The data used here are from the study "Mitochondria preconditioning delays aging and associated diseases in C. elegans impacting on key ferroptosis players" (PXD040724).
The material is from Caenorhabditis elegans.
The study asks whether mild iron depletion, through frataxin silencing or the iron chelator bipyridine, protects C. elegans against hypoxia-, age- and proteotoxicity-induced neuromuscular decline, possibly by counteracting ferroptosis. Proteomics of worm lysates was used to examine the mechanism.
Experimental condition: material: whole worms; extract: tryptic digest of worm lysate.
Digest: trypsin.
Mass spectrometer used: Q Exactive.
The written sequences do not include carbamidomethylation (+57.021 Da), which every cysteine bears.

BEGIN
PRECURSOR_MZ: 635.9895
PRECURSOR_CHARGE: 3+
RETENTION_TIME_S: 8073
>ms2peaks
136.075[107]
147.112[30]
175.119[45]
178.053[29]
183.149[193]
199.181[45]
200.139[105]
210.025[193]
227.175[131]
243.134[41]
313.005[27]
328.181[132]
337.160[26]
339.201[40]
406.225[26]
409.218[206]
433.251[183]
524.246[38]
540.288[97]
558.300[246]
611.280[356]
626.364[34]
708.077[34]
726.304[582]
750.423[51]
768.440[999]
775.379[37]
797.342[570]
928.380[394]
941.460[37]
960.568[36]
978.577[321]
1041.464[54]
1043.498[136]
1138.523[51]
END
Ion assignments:
y1: 175.12
b6²⁺: 328.18
y3: 409.22
b8²⁺: 433.25
y4: 524.25
b5-H2O: 540.29
b5: 558.30
y5: 611.28
y6: 726.30
b7-H2O: 750.42
b7: 768.44
y7: 797.34
y8: 928.38
b9-H2O: 960.57
b9: 978.58
y9: 1041.46
y10: 1138.52
Plausible peptides:
1. KGWSVPLPIMAN[Deamidated]SDFSR | 0.99
PTMs: deamidation on N12 | Molecular formula: C86H132N22O25S | Theoretical neutral mass: 1904.9455 Da | Precursor error: +0.6 ppm | Share of listed intensity explained: 77% | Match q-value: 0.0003 | Measured neutral mass: 1904.947 Da